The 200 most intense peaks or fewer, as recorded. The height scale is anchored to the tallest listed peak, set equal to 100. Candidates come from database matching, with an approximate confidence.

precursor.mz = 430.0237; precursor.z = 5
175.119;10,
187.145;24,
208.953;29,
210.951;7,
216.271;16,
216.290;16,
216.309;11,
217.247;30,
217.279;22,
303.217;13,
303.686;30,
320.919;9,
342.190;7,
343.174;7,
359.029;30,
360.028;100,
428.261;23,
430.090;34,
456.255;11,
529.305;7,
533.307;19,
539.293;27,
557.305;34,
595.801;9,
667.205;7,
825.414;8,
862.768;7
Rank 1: ERGITINTAHVEYETEKR
Match probability: 0.90
Precursor error: +0.3 ppm | Intensity explained: 29% | Backbone bonds with an ion: 8 of 17 | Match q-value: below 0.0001 | Protein match: Elongation factor Tu (tuf, P72483) | Residues whose order the peaks leave open: E1-G3, I6-A9, H10-E12, Y13-E14, T15-E16
Fragment assignments:
* 557.305 = b_5
* 539.293 = b_5-H2O
* 428.261 = a_4
* 533.307 = y_4
* 303.217 = y_2
* 456.255 = b_4
* 175.119 = y_1
* 595.801 = y_9++
* 825.414 = y_6
* 343.174 = b_3

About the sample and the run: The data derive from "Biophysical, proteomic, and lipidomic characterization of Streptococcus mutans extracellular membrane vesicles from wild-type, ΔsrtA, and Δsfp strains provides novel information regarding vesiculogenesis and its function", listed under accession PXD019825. The sample analysed here came from Streptococcus mutans serotype C. Experimental condition: material: cytoplasmic membrane; medium: Terleckyj defined medium; genotype: wild type. The protease here was trypsin. Source instrument: Q Exactive HF.